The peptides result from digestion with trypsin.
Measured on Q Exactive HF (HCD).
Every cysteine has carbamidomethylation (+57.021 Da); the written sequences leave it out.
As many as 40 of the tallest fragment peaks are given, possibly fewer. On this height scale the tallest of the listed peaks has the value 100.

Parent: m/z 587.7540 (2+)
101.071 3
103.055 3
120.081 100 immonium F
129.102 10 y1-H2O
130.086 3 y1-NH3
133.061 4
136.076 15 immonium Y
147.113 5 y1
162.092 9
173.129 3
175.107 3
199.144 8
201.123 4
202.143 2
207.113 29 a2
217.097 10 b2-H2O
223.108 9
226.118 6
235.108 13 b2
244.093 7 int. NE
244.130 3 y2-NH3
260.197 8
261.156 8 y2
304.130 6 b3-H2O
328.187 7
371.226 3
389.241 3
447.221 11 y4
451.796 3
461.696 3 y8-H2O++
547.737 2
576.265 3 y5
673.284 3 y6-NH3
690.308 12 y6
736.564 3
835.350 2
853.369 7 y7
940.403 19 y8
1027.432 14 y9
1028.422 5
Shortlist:
  FSSYNEGENK [99%]
Molecular formula: C50H71N13O20
Mass error: -0.3 ppm
Share of listed intensity explained: 76%
Bond coverage: 8 of 9
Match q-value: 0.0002
Precursor neutral mass: 1173.493 Da
Residues whose order the peaks leave open: G7-E8